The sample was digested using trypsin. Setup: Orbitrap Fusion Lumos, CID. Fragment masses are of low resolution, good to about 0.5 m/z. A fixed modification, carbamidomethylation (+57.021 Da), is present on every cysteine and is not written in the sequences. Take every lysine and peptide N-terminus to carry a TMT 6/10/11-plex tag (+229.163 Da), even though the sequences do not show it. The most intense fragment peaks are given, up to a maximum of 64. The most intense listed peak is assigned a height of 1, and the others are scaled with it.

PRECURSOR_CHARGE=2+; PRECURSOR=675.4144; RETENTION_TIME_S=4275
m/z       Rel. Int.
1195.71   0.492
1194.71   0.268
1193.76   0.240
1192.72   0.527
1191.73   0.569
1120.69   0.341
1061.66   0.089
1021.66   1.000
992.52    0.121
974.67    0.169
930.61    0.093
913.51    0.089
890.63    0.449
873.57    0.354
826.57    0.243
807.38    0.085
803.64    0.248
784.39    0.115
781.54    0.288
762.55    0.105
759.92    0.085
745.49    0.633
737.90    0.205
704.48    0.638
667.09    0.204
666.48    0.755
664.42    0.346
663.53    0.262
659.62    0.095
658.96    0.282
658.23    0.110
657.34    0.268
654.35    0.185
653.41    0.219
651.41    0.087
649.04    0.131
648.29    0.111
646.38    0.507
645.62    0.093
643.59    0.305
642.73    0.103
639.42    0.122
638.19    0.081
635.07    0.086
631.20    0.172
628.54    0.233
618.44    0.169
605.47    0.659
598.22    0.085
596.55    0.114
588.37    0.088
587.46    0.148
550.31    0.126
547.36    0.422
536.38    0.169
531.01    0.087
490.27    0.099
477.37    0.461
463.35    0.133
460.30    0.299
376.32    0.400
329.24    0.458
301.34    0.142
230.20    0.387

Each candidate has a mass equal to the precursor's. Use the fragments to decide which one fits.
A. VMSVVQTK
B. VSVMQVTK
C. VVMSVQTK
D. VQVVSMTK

It is A, VMSVVQTK. b and y ions matched: 14 for A, 8 for B, 10 for C and 6 for D.

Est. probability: 99%
Peak annotations: 1021.66 -> y7; 666.48 -> parent-H2O++; 605.47 -> y3; 704.48 -> y4; 745.49 -> b5; 646.38 -> b4; 477.37 -> y2; 329.24 -> b1; 890.63 -> y6; 547.36 -> b3; 376.32 -> y1; 873.57 -> b6; 460.30 -> b2; 803.64 -> y5; 974.67 -> b7; 618.44 -> a4; 587.46 -> y3-H2O; 301.34 -> a1